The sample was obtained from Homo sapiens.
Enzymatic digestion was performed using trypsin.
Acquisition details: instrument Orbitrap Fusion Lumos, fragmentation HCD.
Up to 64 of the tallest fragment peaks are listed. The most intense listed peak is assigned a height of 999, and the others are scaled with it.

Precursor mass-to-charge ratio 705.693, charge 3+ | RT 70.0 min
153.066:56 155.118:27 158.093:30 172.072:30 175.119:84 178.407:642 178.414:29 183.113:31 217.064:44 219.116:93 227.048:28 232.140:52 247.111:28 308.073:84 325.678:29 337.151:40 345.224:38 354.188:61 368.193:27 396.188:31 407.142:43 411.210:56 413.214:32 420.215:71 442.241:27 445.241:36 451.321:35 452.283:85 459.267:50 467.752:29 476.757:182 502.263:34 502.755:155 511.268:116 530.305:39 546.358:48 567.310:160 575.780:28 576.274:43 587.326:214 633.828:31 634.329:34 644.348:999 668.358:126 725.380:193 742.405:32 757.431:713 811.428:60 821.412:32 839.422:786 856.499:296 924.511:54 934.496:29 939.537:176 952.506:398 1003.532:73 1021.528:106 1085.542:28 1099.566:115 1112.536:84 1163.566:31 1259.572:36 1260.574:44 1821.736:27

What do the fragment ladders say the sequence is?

The neutral mass calculated from the precursor m/z 705.693 and charge 3+ is 2114.057 Da.

y ions: C-terminus first, starting mass water plus a proton (19.018):
y1 175.119: +156.101 = R
y2 232.140: +57.021 = G
y3 345.224: +113.084 = L/I
y4 459.267: +114.043 = N
y5 530.305: +71.038 = A
y6 587.326: +57.021 = G
y7 644.348: +57.022 = G
y8 757.431: +113.083 = L/I
y9 856.499: +99.068 = V
y10 1003.532: +147.033 = M(+15.99)
y11 1163.566: +160.034 = C(+57.02)
Last y -> MH+ (whole peptide): 951.50 = residues left unassigned

b series, N-terminal residue first, counted from a proton (1.007):
b1 452.283: +451.276 = F with the terminal +304.21
b2 567.310: +115.027 = D
b3 668.358: +101.048 = T
b4 725.380: +57.022 = G
b5 839.422: +114.042 = N
b6 952.506: +113.084 = L/I
b7 1112.536: +160.030 = C(+57.02)
b8 1259.572: +147.036 = M(+15.99)

Peptide matched to the spectrum: (tmtpro)-FDTGNLC(cam)M(ox)VIGGANLGR, computed mass 2114.057 Da. Caveat: nothing in these steps tells L from I.

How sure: 99%
Interpreted peaks: y1 (175.12), y2 (232.14), y3 (345.22), y4 (459.27), y5 (530.31), y6 (587.33), y7 (644.35), y8 (757.43), y9 (856.50), y10 (1003.53), y11 (1163.57), b1 (452.28), b2 (567.31), b3 (668.36), b4 (725.38), b5 (839.42), b6 (952.51), b7 (1112.54), b8 (1259.57), y1-NH3 (158.09), y4-NH3 (442.24), y10-CH4SO (939.54), y11-CH4SO (1099.57), b5-H2O (821.41), b6-H2O (934.50), a5 (811.43), a6 (924.51), internal-GN (172.07), internal-M(ox)V-CO (219.12), internal-M(ox)V (247.11), internal-C(cam)M(ox) (308.07), internal-C(cam)M(ox)V (407.14), b8+i (1260.57)